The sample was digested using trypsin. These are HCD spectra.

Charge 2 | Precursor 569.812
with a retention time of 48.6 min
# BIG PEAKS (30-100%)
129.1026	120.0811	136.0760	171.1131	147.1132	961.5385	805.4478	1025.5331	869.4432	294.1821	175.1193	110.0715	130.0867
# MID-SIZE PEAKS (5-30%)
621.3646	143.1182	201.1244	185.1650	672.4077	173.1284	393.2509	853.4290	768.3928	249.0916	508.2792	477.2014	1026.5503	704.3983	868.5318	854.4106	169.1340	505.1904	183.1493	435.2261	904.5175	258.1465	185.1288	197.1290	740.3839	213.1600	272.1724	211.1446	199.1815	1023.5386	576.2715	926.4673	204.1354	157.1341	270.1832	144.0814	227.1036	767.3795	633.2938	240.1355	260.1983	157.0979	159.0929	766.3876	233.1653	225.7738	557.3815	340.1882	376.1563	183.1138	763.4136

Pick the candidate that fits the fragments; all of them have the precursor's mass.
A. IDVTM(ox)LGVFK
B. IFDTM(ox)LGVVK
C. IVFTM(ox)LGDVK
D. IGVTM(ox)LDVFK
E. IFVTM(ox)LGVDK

The answer is D.

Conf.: near certain
Peak assignments: 120.0811 [imm F], 129.1026 [y1-H2O], 130.0867 [y1-NH3], 143.1182 [a2], 147.1132 [y1], 171.1131 [b2], 240.1355 [int GVT-H2O], 258.1465 [int GVT], 270.1832 [b3], 294.1821 [y2], 376.1563 [int M(ox)LD], 393.2509 [y3], 435.2261 [y7^2], 477.2014 [int TM(ox)LD], 508.2792 [y4], 621.3646 [y5], 704.3983 [y6-CH4SO], 768.3928 [y6], 805.4478 [y7-CH4SO], 869.4432 [y7], 904.5175 [y8-CH4SO], 961.5385 [y9-CH4SO], 1025.5331 [y9]